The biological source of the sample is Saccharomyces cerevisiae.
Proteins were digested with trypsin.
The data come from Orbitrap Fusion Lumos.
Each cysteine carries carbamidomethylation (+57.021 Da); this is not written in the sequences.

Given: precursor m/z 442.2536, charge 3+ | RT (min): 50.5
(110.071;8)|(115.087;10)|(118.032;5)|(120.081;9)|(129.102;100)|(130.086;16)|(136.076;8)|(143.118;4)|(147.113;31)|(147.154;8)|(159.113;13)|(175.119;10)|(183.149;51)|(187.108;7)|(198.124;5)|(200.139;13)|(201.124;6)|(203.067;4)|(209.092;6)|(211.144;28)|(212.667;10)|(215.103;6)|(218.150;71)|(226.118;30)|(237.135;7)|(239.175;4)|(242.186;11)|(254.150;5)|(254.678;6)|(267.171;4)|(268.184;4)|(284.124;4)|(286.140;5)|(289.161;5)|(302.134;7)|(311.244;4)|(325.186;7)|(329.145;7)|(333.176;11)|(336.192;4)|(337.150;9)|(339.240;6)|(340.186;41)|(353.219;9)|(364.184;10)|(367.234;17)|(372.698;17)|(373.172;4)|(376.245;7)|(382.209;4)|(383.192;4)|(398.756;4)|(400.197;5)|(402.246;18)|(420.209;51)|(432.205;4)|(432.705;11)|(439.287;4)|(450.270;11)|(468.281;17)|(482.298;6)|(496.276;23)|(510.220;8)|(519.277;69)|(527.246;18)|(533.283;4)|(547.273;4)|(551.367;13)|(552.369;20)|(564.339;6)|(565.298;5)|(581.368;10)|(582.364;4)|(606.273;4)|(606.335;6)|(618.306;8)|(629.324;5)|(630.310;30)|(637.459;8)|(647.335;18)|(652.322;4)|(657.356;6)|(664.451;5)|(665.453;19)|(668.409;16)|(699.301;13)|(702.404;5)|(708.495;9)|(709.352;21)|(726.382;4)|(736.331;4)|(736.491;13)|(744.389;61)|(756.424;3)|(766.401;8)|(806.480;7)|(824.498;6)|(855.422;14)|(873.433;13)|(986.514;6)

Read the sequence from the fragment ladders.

Precursor m/z = 442.2536, charge = 3+, neutral mass = 1323.739 Da.

y ions: C-terminus first, starting mass water plus a proton (19.018):
y1 147.113: +128.095 = K
y2 218.150: +71.037 = A
y3 333.176: +115.026 = D
y4 420.209: +87.033 = S
y5 519.277: +99.068 = V
y6 647.335: +128.058 = Q
y7 744.389: +97.054 = P
y8 873.433: +129.044 = E
y9 986.514: +113.081 = L/I
Delta (MH+ - last y): 338.23 = a gap, not read here

With a proton (1.007) as the starting point, the b ladder from the N-terminus reads:
b2 242.186: +241.179 = a gap that may be K + L/I (this step gives no order)
b3 339.240: +97.054 = P
b5 581.368: +242.128 = a gap that may be E + L/I, or K + N (this step gives no order)
b7 806.480: +225.112 = a gap that may be P + Q (this step gives no order)

Combined: [gap 241.179]PLEPQVSDAK. These steps give only the mass of each gap. Each L may be isoleucine.

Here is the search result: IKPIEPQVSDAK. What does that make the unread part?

Gap 241.179 -> IK (241.179)
Calculated mass 1323.740 Da; observed 1323.739 Da.

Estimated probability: 99%
Explained peaks:
| m/z | ion |
|---|---|
| 129.102 | y1-H2O |
| 130.086 | y1-NH3 |
| 147.113 | y1 |
| 200.139 | y2-H2O |
| 201.124 | y2-NH3 |
| 218.150 | y2 |
| 242.186 | b2 |
| 284.124 | int(VSD-H2O) |
| 302.134 | int(VSD) |
| 311.244 | a3 |
| 325.186 | int(PQV) |
| 333.176 | y3 |
| 339.240 | b3 |
| 340.186 | int(PIE) |
| 364.184 | y7-NH3^2 |
| 372.698 | y7^2 |
| 373.172 | int(VSDA) |
| 420.209 | y4 |
| 468.281 | int(KPIE) |
| 519.277 | y5 |
| 527.246 | int(PQVSD) |
| 533.283 | y10-H2O^2 |
| 564.339 | b5-NH3 |
| 565.298 | int(PIEPQ) |
| 581.368 | b5 |
| 606.335 | y11^2 |
| 629.324 | y6-H2O |
| 630.310 | y6-NH3 |
| 647.335 | y6 |
| 726.382 | y7-H2O |
| 744.389 | y7 |
| 806.480 | b7 |
| 855.422 | y8-H2O |
| 873.433 | y8 |
| 986.514 | y9 |